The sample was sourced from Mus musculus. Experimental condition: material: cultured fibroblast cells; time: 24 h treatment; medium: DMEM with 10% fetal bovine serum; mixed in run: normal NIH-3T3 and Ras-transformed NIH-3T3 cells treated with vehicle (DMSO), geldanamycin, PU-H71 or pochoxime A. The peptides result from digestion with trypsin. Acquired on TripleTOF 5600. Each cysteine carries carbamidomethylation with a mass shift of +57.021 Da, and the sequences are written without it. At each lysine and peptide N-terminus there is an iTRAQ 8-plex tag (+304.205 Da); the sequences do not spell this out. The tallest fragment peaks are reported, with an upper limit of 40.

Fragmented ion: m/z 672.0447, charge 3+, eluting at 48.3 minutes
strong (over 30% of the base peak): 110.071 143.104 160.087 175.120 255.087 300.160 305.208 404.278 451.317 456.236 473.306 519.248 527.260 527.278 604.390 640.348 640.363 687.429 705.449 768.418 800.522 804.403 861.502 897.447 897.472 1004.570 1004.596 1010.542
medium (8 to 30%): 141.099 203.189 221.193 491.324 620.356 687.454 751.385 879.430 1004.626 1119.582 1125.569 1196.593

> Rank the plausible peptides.
VSLTLADLEQLAGSHR
Certainty: near certain, 99%
Runners-up: -

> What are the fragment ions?
175.12 is y1 | 456.24 is y4 | 527.26 is y5 | 640.35 is y6 | 768.42 is y7 | 897.45 is y8 | 1010.54 is y9 | 1125.57 is y10 | 1196.59 is y11 | 404.28 is b1 | 604.39 is b3 | 705.45 is b4 | 1004.60 is b7 | 751.39 is y7-NH3 | 879.43 is y8-H2O | 473.31 is b2-H2O | 687.43 is b4-H2O | 800.52 is b5-H2O | 110.07 is immonium H

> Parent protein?
Nucleolar protein 8 (Nol8, Q3UHX0), residues 461 to 476.

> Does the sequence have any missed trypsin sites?
None were missed.

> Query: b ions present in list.
b1, b3, b4 and b7.

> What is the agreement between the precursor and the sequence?
Theoretical m/z 672.0460; mass error -1.9 ppm.